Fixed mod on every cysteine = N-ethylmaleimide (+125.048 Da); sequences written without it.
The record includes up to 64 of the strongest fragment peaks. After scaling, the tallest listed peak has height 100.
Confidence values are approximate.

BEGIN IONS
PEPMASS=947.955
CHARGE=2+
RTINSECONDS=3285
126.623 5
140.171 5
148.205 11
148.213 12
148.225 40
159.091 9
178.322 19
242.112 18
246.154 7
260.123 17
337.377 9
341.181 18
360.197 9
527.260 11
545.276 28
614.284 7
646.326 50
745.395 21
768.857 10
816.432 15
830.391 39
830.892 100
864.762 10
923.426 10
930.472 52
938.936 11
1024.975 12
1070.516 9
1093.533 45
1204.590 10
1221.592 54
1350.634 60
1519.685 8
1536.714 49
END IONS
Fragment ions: 360.197 y3, 646.326 y6, 745.395 y7, 816.432 y8, 930.472 y9, 1093.533 y10, 1221.592 y11, 1536.714 y13, 768.857 y13^2, 260.123 b3, 545.276 b5, 1350.634 b12, 1519.685 y13-17, 242.112 b3-18, 341.181 b4-18, 527.260 b5-18, 938.936 parent-18^2, 159.091 imm W
Ranked matches:
1. TGTVWEQYNAVTGQGQR (high, 99%)
PTMs: none; Formula: C81H123N25O28; Monoisotopic mass: 1893.8969 Da; Source protein: Mannosyl-oligosaccharide glucosidase (FGENESH: predicted gene_11.256, A0A0K3CJP7); Precursor neutral mass: 1893.895 Da

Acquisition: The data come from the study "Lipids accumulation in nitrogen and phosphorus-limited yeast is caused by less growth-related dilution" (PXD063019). The study's record names Yarrowia lipolytica and Rhodotorula toruloides. Sample conditions: strain: IFO0880; material: cells; method: label-free data-dependent acquisition, Orbitrap Fusion Lumos. Digestion of the proteins employed trypsin. Tandem mass spectra were obtained by HCD.